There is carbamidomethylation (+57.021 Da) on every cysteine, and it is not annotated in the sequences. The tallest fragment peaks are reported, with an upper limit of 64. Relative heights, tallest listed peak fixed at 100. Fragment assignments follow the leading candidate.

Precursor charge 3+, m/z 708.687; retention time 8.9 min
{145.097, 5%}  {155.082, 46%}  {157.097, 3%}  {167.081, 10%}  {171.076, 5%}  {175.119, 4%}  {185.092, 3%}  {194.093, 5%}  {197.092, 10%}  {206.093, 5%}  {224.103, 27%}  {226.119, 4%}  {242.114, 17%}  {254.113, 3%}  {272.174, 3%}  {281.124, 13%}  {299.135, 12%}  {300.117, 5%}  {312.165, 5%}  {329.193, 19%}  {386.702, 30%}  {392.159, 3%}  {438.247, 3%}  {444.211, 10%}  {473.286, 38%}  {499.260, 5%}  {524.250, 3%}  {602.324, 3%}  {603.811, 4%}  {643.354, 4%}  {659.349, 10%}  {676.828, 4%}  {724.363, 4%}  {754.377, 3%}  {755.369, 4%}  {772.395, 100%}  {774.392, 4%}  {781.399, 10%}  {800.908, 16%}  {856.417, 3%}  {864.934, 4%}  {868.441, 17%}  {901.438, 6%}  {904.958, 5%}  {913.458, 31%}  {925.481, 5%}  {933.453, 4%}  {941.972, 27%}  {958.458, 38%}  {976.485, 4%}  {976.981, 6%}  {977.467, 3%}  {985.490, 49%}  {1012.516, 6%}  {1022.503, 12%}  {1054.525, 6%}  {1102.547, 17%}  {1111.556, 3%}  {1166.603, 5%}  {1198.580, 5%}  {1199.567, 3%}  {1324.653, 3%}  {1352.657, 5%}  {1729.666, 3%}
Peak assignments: {"b2": 155.082, "y1": 175.119, "b3-H2O": 224.103, "b3": 242.114, "internal IDQS": 444.211, "y5": 659.349, "y15-NH3++": 856.417, "y15++": 864.934, "y17-NH3++": 933.453, "y17++": 941.972, "y18-H2O++": 976.485, "y18-NH3++": 976.981, "y18++": 985.490, "b11": 1022.503, "y9": 1102.547, "b14": 1352.657}
Best hit: GPSPGSPTLDIDQSIEQLNR (0.30); alternatively none of these (0.70)
Precursor neutral mass: 2123.039 Da

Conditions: Sample: Homo sapiens. Sample conditions: clinical group: healthy. Digestion enzyme: trypsin. Recorded with HCD fragmentation (instrument: Q Exactive).